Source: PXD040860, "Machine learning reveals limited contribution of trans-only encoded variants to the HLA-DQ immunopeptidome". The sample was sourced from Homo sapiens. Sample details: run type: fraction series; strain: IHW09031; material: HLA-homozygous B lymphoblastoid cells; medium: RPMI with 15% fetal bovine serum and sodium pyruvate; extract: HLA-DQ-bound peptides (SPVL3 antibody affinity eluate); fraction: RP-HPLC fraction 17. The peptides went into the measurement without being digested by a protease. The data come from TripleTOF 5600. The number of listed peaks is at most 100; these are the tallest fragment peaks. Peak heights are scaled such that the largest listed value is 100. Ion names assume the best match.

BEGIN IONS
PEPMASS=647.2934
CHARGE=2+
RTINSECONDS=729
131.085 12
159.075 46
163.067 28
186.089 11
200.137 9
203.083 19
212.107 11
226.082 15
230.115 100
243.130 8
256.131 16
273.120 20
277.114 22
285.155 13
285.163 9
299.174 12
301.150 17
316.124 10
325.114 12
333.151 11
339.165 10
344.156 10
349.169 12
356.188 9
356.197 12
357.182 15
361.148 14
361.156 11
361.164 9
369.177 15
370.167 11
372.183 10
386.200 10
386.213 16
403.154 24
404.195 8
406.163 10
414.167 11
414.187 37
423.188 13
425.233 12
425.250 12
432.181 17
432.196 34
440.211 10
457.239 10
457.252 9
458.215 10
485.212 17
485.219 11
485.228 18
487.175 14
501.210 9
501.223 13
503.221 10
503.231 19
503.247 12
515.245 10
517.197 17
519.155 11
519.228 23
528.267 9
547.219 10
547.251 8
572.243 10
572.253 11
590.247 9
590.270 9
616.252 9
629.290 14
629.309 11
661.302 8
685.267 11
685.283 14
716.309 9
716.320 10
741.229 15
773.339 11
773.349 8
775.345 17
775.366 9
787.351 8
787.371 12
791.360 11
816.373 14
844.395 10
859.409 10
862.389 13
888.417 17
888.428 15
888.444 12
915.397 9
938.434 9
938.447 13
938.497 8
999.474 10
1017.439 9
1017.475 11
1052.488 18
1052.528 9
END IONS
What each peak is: [(163.067, "y2"), (277.114, "y3"), (406.163, "y4"), (791.360, "y8"), (862.389, "y9"), (159.075, "b2"), (230.115, "b3"), (361.156, "b4"), (432.196, "b5"), (503.231, "b6"), (590.270, "b7"), (661.302, "b8"), (775.345, "b9"), (888.428, "b10"), (1017.475, "b11"), (501.223, "y5-H2O"), (616.252, "y6-NH3"), (773.339, "y8-H2O"), (844.395, "y9-H2O"), (915.397, "y10-H2O"), (212.107, "b3-H2O"), (414.187, "b5-H2O"), (485.219, "b6-H2O"), (572.253, "b7-H2O"), (999.474, "b11-H2O"), (131.085, "a2"), (404.195, "a5"), (273.120, "int SAN"), (299.174, "int ANI"), (301.150, "int AASA"), (339.165, "int NIE-H2O"), (344.156, "int ASAN"), (357.182, "int NIE"), (386.200, "int SANI")]
Putative peptide: SAAMAASANIENSG 99%
Elemental formula: C50H84N16O22S
Monoisotopic mass: 1292.5667 Da
Share of listed intensity explained: 43%
Cleavages seen: 11 of 13
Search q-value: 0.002
From protein: Porimin (TMEM123, Q8N131)
Measured neutral mass: 1292.572 Da